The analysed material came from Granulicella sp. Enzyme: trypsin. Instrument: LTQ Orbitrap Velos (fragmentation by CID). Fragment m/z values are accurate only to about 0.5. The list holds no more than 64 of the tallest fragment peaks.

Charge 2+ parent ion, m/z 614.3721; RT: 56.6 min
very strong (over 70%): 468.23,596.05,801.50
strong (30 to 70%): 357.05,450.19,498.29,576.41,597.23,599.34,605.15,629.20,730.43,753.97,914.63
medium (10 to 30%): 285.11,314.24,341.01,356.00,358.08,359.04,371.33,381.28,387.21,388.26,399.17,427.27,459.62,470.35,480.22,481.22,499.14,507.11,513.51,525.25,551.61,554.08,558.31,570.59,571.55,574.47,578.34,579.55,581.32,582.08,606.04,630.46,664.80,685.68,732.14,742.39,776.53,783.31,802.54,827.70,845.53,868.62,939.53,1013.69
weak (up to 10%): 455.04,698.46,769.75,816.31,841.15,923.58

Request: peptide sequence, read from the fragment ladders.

For the precursor at m/z 614.3721 in charge state 2+, the neutral mass is 1226.730 Da.

Series: y; read from: C-terminus; start: water plus a proton (19.018):
y 558.31: +539.29 = a gap that this step does not resolve
y 629.20: +70.89 = A
y 730.43: +101.23 = T
y 801.50: +71.07 = A
y 914.63: +113.13 = L/I
y 1013.69: +99.06 = V
From the final y ion to the whole peptide (MH+): 214.05 = a gap that may be D + V, or L/I + T (this step gives no order)

Take a proton (1.007) as the start and read the b series from the N-terminus:
b 314.24: +313.23 = a gap that this step does not resolve
b 427.27: +113.03 = L/I
b 498.29: +71.02 = A
b 599.34: +101.05 = T
b 868.62: +269.28 = a gap that may be L/I + R (this step gives no order)
b 939.53: +70.91 = A
The gap from the last b ion to the whole peptide (MH+, less water) is 270.20, which corresponds to a gap that may be N + R (this step gives no order)

Across the two ladders, b 868.62 to the complement of y 558.31: 198.19 = a gap that may be P + T, or V + V (this step gives no order)

Sequence with mass gaps: <gap 214.05>VLATA<gap 198.19>A<gap 270.20>. Mass does not tell L from I, so L stands for either.

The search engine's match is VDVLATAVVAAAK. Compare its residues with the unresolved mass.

VD accounts for the 214.05 gap (calc. 214.095).
VV accounts for the 198.19 gap (calc. 198.137).
AAK accounts for the 270.20 gap (calc. 270.169).
Total: 1226.723 Da calculated, 1226.730 Da from the precursor.

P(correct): 0.99
Annotation:
ion	m/z
y6+	558.31
y7+	629.20
y8+	730.43
y9+	801.50
y10+	914.63
y11+	1013.69
b3+	314.24
b4+	427.27
b5+	498.29
b6+	599.34
b9+	868.62
b10+	939.53
b5-H2O+	480.22
b6-H2O+	581.32
a4+	399.17
a5+	470.35
precursor-H2O++	605.15
b5+ isotope	499.14
y9+ isotope	802.54